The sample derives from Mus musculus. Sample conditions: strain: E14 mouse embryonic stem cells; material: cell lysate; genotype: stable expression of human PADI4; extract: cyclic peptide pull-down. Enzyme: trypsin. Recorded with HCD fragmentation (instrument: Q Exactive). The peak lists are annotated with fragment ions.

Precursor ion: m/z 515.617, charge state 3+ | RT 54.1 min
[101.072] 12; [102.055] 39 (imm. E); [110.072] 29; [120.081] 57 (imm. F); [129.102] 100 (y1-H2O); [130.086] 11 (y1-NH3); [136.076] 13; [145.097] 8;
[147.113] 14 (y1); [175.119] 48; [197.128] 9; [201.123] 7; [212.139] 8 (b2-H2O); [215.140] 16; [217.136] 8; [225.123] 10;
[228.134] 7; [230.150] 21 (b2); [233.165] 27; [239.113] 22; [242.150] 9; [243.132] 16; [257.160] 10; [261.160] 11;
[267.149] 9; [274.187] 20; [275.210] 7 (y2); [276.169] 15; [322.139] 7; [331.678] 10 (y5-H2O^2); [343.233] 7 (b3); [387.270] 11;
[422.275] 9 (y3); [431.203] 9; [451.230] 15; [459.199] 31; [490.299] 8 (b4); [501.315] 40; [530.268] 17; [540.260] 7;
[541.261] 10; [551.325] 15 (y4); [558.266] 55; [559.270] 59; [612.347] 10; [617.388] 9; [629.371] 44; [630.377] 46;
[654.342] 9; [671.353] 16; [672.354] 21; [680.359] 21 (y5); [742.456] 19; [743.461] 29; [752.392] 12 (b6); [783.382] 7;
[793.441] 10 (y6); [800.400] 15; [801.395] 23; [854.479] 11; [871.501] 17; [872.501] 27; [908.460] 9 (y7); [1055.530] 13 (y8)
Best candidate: TKIFFDIEEFKK
Confidence: 99%
Modified residues: none
Chemical formula: C75H113N15O20
Theoretical neutral mass: 1543.8286 Da
Intensity explained: 30%
Bond coverage: 10 of 11
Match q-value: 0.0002
Protein match: LINE-1 type transposase domain-containing protein 1 (L1td1, Q587J6)
Protein positions: 755-766
Protein's organism: Mus musculus
Precursor neutral mass: 1543.829 Da
Order not fixed by the main ion series: T1-K2